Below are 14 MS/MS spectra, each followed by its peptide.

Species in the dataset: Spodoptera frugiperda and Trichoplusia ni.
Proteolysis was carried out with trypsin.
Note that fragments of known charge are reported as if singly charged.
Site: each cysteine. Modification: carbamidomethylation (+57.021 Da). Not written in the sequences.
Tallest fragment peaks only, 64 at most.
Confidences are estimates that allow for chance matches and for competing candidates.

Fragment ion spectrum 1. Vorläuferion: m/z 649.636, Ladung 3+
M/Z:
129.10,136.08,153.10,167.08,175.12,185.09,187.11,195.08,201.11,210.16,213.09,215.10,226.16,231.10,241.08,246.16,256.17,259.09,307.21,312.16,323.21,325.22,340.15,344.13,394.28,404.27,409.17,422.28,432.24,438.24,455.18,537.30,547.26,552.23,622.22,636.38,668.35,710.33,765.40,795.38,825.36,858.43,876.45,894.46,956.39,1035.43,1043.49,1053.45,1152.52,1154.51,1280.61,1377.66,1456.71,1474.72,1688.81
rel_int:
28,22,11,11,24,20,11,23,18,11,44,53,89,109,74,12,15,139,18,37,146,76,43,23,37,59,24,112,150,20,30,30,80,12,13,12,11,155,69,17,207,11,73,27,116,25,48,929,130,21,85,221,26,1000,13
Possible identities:
1) EEVDPPKVPMDYDWAR: confident, 99%
Bond coverage: 13 of 15
Order taken from the database: V3-D4
Peak annotations: y1 +R 175.12; y2 +A 246.16; y3 +W 432.24; y4 +D 547.26; y5 +Y 710.33; y6 +D 825.36; y7 +M 956.39; y8 +P 1053.45; y9 +V 1152.52; y10 +K 1280.61; y11 +P 1377.66; y12 +P 1474.72; y14 +VD 1688.81; b2 +EE 259.09; b8 894.46; y8-H2O 1035.43; y12-H2O 1456.71; b2-H2O 241.08; b3-H2O 340.15; b4-H2O 455.18; b5-H2O 552.23; b8-H2O 876.45; a2 231.10; DP-CO internal 185.09; VD-CO internal 187.11; DP internal 213.09; VD internal 215.10; PK internal 226.16; VDP internal 312.16; PPK internal 323.21; PKV internal 325.22; PMD internal 344.13; PPKV internal 422.28; DPPK internal 438.24; PMDYD internal 622.22; PKVPMD internal 668.35; imm Y 136.08

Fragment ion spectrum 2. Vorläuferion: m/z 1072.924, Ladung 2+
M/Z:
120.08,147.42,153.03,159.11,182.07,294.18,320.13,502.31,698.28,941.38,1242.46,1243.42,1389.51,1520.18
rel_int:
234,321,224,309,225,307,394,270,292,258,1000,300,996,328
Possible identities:
1) SVFGDSYFADDNECEDFK: probable, 90%
Bond coverage: 3 of 17
Order taken from the database: S1-F8, A9-E13, C14-D16, F17-K18
Peak annotations: y2 +FK 294.18; y5 +CED 698.28; y10 1242.46; a2 159.11; FGD internal 320.13; imm F 120.08

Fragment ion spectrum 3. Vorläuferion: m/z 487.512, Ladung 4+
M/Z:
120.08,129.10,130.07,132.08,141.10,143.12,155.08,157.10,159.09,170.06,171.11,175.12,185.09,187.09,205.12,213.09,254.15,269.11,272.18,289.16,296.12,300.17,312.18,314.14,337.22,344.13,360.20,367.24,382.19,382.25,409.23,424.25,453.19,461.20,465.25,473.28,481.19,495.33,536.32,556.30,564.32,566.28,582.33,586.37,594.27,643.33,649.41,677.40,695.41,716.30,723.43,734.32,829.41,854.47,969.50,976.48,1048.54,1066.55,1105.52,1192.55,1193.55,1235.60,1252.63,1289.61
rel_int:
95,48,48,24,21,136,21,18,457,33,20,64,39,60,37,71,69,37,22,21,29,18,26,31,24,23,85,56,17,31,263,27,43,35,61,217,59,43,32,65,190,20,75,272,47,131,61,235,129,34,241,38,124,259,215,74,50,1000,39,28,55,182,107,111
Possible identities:
1) EAKPGVLWPDMHLLANR: confident, 99%
Bond coverage: 11 of 16
Order taken from the database: E1-V6
Peak annotations: y1 +R 175.12; y2 +N 289.16; y3 +A 360.20; y4 +L 473.28; y5 +L 586.37; y6 +H 723.43; y7 +M 854.47; y8 +D 969.50; y9 +P 1066.55; y10 +W 1252.63; b6 582.33; b7 +L 695.41; y9-H2O 1048.54; y10-NH3 1235.60; b5-H2O 465.25; b6-H2O 564.32; b7-H2O 677.40; GV-CO internal 129.10; PG internal 155.08; GV internal 157.10; PD-CO internal 185.09; PD internal 213.09; PGV internal 254.15; MH internal 269.11; LW-CO internal 272.18; LW internal 300.17; PDM internal 344.13; PGVL internal 367.24; MHL internal 382.19; KPGV internal 382.25; PDMH internal 481.19; PDMHL internal 594.27; imm W 159.09

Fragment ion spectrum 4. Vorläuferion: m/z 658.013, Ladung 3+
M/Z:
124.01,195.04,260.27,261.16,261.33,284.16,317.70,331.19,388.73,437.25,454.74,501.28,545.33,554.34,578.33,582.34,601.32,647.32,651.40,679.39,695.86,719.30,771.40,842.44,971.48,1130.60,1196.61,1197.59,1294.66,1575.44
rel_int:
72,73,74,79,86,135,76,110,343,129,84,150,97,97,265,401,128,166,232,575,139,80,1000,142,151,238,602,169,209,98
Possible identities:
1) ERKPAPPPQEAPDVVADR: probable, 90%
Bond coverage: 7 of 17
Order taken from the database: E1-A5, P12-R18
Peak annotations: y7 771.40; y8 +A 842.44; y9 +E 971.48; y11 +PQ 1196.61; y12²⁺ +P 647.32; y13²⁺ +P 695.86; b5 582.34; b6 +P 679.39; b7²⁺ +P 388.73; b8²⁺ +P 437.25; b9²⁺ +Q 501.28; b10 +E 1130.60; b11²⁺ +A 601.32; b6-H2O²⁺ 331.19; a5 554.34; a6 651.40

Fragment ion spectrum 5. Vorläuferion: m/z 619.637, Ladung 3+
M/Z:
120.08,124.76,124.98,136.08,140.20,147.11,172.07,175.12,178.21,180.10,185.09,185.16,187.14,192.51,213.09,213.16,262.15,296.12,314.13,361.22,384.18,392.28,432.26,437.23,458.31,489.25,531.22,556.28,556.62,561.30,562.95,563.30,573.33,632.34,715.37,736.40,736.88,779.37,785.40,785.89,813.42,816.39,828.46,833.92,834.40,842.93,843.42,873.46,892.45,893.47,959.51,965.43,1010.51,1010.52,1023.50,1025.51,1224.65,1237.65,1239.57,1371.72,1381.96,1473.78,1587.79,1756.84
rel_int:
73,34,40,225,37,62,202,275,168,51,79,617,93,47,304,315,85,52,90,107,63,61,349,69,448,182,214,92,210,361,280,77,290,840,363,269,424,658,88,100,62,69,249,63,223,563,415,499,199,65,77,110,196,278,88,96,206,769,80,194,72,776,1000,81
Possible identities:
1) VIYGGGASEMLM[Oxidation]AEAVSR: confident, 99%
Bond coverage: 11 of 17
Order taken from the database: V1-I2, Y3-A7, S8-E9
Peak annotations: y1 +R 175.12; y2 +S 262.15; y3 +V 361.22; y4 +A 432.26; y5 +E 561.30; y6 +A 632.34; y7 +M[Oxidation] 779.37; y8 +L 892.45; y9 +M 1023.50; y11 +SE 1239.57; b2 +VI 213.16; b9 834.40; b10 +M 965.43; y7-CH4SO 715.37; y8-CH4SO 828.46; y9-CH4SO 959.51; b9-H2O 816.39; a2 185.16; GGG internal 172.07; imm Y 136.08

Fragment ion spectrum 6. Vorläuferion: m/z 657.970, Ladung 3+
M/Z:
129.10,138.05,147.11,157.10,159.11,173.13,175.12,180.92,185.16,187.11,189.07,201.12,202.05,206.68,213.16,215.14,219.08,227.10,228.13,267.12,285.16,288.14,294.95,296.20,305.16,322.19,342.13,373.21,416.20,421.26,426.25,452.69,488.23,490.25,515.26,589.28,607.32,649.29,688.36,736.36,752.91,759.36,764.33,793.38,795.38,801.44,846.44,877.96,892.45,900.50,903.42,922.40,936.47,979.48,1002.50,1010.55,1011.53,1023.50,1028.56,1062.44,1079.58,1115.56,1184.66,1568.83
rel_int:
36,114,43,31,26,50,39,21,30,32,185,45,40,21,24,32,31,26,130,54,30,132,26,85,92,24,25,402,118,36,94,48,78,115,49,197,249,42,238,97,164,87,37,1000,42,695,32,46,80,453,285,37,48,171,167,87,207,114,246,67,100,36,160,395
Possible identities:
1) LSM[Oxidation]SDVDTGASVGEGEVFR: confident, 99%
Bond coverage: 10 of 18
Order taken from the database: L1-S2, M3-V6, D7-A10, G15-E16
Peak annotations: y1 +R 175.12; y2 +F 322.19; y3 +V 421.26; y5 +GE 607.32; y6 +E 736.36; y7 +G 793.38; y8 +V 892.45; y9 +S 979.48; y9²⁺ 490.25; b2 +LS 201.12; b6 649.29; y2-NH3 305.16; b11-H2O 1062.44; a2 173.13

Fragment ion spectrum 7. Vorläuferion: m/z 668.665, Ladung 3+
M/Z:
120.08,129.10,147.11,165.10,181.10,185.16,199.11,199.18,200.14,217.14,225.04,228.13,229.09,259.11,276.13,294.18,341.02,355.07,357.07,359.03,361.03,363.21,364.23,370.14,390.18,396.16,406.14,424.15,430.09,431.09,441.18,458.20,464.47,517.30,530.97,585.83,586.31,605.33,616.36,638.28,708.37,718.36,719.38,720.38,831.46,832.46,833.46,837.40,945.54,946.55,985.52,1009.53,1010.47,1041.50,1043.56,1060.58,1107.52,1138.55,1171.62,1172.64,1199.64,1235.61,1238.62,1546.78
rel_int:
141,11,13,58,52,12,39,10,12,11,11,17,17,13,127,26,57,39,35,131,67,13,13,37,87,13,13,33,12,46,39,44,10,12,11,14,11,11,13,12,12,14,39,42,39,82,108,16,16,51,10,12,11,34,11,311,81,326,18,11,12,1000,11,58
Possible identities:
1) TGNNAPTIPPGFEEEFRK: probable, 90%
Bond coverage: 7 of 17
Order taken from the database: T1-A5, P6-I8, G11-F12, E14-R17
Peak annotations: y1 +K 147.11; y5 708.37; y6 +E 837.40; y8 +GF 1041.50; y9 +P 1138.55; y10 +P 1235.61; y13 +PTI 1546.78; b5 458.20; y1-H2O 129.10; b4-NH3 370.14; b5-NH3 441.18; PT-H2O internal 181.10; PT internal 199.11; NN internal 229.09; imm F 120.08

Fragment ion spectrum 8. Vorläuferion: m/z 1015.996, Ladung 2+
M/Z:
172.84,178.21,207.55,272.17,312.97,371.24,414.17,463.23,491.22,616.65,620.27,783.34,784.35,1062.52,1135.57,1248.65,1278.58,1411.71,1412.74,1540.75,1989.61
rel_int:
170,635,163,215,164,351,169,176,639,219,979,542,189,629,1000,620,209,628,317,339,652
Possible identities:
1) [Gln->pyro-Glu]-QLEHEYIGYQSLTDVPR: probable, 90%
Bond coverage: 6 of 16
Order taken from the database: Q1-H4, G8-D14, P16-R17
Peak annotations: y2 +PR 272.17; y3 +V 371.24; y10 1135.57; y11 +I 1248.65; y12 +Y 1411.71; b4 491.22; b5 +E 620.27; b6 +Y 783.34; a4 463.23

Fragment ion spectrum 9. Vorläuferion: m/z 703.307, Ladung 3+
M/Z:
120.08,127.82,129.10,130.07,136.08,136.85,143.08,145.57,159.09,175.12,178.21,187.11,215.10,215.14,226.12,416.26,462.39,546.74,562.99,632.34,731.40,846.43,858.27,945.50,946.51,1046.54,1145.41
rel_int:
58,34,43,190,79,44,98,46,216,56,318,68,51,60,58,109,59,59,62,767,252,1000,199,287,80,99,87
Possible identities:
1) AADDDDDGTWTVDVSEAAVR: probable, 90%
Bond coverage: 8 of 19
Order taken from the database: D3-W10, S15-E16, A17-V19
Peak annotations: y1 +R 175.12; y4 +AAV 416.26; y6 +SE 632.34; y7 +V 731.40; y8 +D 846.43; y9 +V 945.50; y10 +T 1046.54; b2 +AA 143.08; b9-H2O 858.27; b11-H2O 1145.41; VS internal 187.11; VD internal 215.10; imm W 159.09

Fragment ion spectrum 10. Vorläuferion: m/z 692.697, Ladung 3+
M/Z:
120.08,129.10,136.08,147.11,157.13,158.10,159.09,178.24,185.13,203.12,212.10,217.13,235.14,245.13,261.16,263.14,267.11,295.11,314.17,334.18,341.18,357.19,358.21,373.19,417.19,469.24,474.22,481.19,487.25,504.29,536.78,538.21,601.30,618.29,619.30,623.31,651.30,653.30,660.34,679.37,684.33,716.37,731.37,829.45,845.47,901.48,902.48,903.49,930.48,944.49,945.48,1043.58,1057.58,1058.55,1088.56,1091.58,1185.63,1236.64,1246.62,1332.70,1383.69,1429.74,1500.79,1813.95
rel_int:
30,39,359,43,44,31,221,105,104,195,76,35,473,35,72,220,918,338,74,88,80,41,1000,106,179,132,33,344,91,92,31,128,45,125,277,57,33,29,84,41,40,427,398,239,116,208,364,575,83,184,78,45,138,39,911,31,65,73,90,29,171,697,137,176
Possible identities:
1) YVALEAPFQLDLPDSNRK: confident, 99%
Bond coverage: 12 of 17
Order taken from the database: Y1-V2, L4-E5, P13-D14, S15-R17
Peak annotations: y1 +K 147.11; y4 +SNR 504.29; y6 +PD 716.37; y7 +L 829.45; y8 +D 944.49; y9 +L 1057.58; y10 +Q 1185.63; y11 +F 1332.70; y12 +P 1429.74; y13 +A 1500.79; y16 +ALE 1813.95; b2 +YV 263.14; b3 +A 334.18; y1-H2O 129.10; y5-H2O 601.30; b2-H2O 245.13; a2 235.14; ALE internal 314.17; PFQ internal 373.19; imm F 120.08; imm Y 136.08

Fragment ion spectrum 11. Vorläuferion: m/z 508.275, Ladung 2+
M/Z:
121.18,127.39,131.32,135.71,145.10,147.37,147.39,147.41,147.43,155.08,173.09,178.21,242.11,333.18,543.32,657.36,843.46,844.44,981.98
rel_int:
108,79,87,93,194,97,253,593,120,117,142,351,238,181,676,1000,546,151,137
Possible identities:
1) ATSVNPIDAK: probable, 90%
Bond coverage: 4 of 9
Order taken from the database: A1-T2, S3-V4, P6-I7, D8-K10
Peak annotations: y3 +DAK 333.18; y5 +PI 543.32; y6 +N 657.36; y8 +SV 843.46; b2 +AT 173.09; b2-H2O 155.08; b3-H2O 242.11; a2 145.10

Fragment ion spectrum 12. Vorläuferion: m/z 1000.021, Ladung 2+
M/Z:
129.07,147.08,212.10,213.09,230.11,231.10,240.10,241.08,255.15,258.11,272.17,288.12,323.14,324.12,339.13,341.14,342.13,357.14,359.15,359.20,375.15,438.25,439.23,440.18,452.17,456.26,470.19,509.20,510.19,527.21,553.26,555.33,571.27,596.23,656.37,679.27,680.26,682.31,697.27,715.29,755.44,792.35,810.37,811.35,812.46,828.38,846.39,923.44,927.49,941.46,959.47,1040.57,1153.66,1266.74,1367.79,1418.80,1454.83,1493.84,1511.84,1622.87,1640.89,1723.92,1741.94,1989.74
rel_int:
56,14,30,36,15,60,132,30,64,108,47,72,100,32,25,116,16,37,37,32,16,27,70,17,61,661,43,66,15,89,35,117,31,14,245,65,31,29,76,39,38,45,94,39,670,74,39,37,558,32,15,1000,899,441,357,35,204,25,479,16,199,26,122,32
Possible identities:
1) EQTEGSTLIIDGVTVPSPR: confident, 99%
Bond coverage: 16 of 18
Order taken from the database: E1-Q2, P18-R19
Peak annotations: y2 +PR 272.17; y3 +S 359.20; y4 +P 456.26; y5 +V 555.33; y6 +T 656.37; y7 +V 755.44; y8 +G 812.46; y9 +D 927.49; y10 +I 1040.57; y11 +I 1153.66; y12 +L 1266.74; y13 +T 1367.79; y14 +S 1454.83; y15 +G 1511.84; y16 +E 1640.89; y17 +T 1741.94; b2 +EQ 258.11; b3 +T 359.15; b8 846.39; b9 +I 959.47; y2-NH3 255.15; y4-H2O 438.25; y4-NH3 439.23; y15-H2O 1493.84; y16-H2O 1622.87; y17-H2O 1723.92; b2-H2O 240.10; b2-NH3 241.08; b3-H2O 341.14; b3-NH3 342.13; b4-H2O 470.19; b5-H2O 527.21; b7-H2O 715.29; b8-H2O 828.38; b9-H2O 941.46; a2 230.11; TE-H2O internal 213.09; TE internal 231.10; TEG internal 288.12; TEGS internal 375.15

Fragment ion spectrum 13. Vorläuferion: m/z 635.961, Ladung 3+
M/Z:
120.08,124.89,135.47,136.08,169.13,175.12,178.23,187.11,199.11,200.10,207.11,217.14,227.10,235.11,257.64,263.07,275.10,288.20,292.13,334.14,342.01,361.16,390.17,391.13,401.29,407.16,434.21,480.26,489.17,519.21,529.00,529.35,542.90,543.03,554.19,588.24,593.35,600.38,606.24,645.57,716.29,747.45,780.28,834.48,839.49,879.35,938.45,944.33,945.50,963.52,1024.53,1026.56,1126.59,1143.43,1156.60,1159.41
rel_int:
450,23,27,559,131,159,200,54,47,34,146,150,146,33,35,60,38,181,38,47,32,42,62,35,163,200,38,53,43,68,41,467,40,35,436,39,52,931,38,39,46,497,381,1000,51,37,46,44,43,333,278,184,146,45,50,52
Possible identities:
1) YQDM[Oxidation]PEYESFAQLLR: confident, 99%
Bond coverage: 12 of 14
Order taken from the database: Y1-Q2, P5-E6
Peak annotations: y1 +R 175.12; y2 +L 288.20; y3 +L 401.29; y4 +Q 529.35; y5 +A 600.38; y6 +F 747.45; y7 +S 834.48; y8 +E 963.52; y9 +Y 1126.59; b2 +YQ 292.13; b3 +D 407.16; b4 +M[Oxidation] 554.19; b6 +PE 780.28; b9 +YES 1159.41; y8-H2O 945.50; b2-NH3 275.10; b6-CH4SO 716.29; PE-CO internal 199.11; AQ internal 200.10; SF-CO internal 207.11; PE internal 227.10; SF internal 235.11; DM[Oxidation] internal 263.07; PEY internal 390.17; QDM[Oxidation] internal 391.13; SFAQ internal 434.21; PEYE internal 519.21; PEYES internal 606.24; imm F 120.08; imm Y 136.08

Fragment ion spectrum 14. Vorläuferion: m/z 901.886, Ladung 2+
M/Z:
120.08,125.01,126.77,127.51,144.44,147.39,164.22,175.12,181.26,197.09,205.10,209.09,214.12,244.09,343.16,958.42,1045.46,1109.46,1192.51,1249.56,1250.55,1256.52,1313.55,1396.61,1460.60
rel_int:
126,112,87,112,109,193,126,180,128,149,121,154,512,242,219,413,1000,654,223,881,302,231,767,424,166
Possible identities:
1) VNEFGFSGEM[Oxidation]EEQQR: probable, 90%
Bond coverage: 6 of 14
Order taken from the database: V1-N2, S7-Q14
Peak annotations: y1 +R 175.12; y9 1109.46; y10 +F 1256.52; y11 +G 1313.55; y12 +F 1460.60; b2 +VN 214.12; b3 +E 343.16; y8-CH4SO 958.42; y9-CH4SO 1045.46; y12-CH4SO 1396.61; b2-NH3 197.09; imm F 120.08